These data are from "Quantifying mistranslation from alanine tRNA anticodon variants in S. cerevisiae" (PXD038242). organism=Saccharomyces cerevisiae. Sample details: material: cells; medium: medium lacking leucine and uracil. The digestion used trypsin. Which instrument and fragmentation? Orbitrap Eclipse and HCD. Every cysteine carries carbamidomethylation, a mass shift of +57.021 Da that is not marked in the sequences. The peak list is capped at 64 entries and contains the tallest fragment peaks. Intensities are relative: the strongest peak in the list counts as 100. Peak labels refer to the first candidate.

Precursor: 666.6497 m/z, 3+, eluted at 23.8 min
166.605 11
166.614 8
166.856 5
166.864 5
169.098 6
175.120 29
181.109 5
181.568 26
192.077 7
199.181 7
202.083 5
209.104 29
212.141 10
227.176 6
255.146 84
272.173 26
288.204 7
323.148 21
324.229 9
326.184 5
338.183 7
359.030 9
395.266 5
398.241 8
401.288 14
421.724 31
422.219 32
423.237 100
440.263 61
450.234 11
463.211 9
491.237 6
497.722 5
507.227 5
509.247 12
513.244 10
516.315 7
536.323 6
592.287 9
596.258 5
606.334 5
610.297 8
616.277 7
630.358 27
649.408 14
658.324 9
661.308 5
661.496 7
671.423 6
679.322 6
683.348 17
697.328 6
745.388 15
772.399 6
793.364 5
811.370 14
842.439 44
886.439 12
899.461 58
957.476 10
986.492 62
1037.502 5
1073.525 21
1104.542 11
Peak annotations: 175.120 [y1], 288.204 [y2], 401.288 [y3], 516.315 [y4], 630.358 [y5], 745.388 [y6], 842.439 [y7], 421.724 [y7++], 899.461 [y8], 450.234 [y8++], 986.492 [y9], 1073.525 [y10], 209.104 [b2], 323.148 [b3], 422.219 [b4], 509.247 [b5], 610.297 [b6], 697.328 [b7], 811.370 [b8], 463.211 [b9++], 491.237 [b5-H2O], 592.287 [b6-H2O], 679.322 [b7-H2O], 793.364 [b8-H2O], 497.722 [b10-H2O++], 181.109 [a2], 199.181 [int. LI-CO], 202.083 [int. SN], 227.176 [int. LI]
Candidate: AHNVSTSNNSSGPDNDLIR [99%]
Modified residues: none; Formula: C79H128N28O33; Intensity explained: 49%; Bonds covered: 17 of 18; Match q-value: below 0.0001; Precursor neutral mass: 1996.927 Da